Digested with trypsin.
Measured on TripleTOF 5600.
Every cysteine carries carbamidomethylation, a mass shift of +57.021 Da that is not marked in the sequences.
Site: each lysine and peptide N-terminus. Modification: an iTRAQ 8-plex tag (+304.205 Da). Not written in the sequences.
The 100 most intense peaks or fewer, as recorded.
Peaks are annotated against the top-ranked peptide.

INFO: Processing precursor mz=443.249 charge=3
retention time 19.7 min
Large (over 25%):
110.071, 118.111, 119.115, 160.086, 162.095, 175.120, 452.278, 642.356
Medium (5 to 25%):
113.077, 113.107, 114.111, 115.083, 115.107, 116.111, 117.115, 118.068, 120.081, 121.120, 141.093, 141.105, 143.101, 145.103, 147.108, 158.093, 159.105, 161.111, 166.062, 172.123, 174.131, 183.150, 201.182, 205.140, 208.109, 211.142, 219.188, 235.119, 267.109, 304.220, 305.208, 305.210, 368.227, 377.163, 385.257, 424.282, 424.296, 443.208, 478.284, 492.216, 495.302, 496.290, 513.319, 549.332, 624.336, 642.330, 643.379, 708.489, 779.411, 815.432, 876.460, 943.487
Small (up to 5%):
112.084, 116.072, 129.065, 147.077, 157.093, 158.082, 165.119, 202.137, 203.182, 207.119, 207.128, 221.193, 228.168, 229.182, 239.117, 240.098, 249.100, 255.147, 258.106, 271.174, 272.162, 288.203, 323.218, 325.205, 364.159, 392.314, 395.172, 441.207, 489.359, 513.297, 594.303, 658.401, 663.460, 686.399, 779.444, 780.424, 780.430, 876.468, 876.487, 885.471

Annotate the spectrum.
452.278 = b1; 110.071 = immonium H; 642.356 = y5; 175.120 = y1; 119.115 = tag reporter; 118.111 = tag reporter; 117.115 = tag reporter; 779.411 = y6; 116.111 = tag reporter; 424.282 = a1; 368.227 = y3-NH3; 385.257 = y3; 114.111 = tag reporter; 113.107 = tag reporter; 549.332 = b2; 513.319 = y4; 115.107 = tag reporter; 305.210 = whole tag; 121.120 = tag reporter; 496.290 = y4-NH3; 495.302 = y4-H2O; 158.093 = y1-NH3; 943.487 = b5; 815.432 = b4; 624.336 = y5-H2O; 492.216 = PHEQ internal; 686.399 = b3; 364.159 = PHE internal; 271.174 = y2-NH3; 876.468 = y7; 288.203 = y2; 658.401 = a3

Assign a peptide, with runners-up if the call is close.
FPHEQPLR, 0.99

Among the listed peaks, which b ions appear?
b1, b2, b3, b4 and b5.